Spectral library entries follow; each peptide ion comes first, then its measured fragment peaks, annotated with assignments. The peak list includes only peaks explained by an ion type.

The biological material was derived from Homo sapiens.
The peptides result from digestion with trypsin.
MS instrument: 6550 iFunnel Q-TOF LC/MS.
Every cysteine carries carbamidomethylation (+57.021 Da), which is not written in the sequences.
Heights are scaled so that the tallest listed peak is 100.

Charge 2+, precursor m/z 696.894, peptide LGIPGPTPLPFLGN
120.080 100 immonium F
133.060 97 y1
143.116 17 a2
173.054 25 y2-NH3
190.081 69 y2
284.194 38 b3
353.183 15 internal-PGPT
358.208 29 internal-LPF
381.246 14 b4
450.232 21 y4
547.289 73 y5
636.368 32 b7
846.497 27 b9
1090.623 16 b11
1091.624 20 b11 13C
1109.596 56 y11
1203.703 18 b12
1204.714 20 b12 13C
1260.726 46 b13
1279.708 24 y13
Confidence: very high

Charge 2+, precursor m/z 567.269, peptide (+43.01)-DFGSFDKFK
120.080 100 immonium F
129.101 41 y1-H2O
159.039 25 b1
276.169 24 y2-H2O
306.108 24 b2
377.201 30 y6-H2O++
432.144 10 b4-H2O
450.163 73 b4
488.250 27 y8++
537.298 23 y4
558.755 22 precursor-NH3++
771.398 14 y6
828.417 75 y7
975.477 19 y8
Confidence: high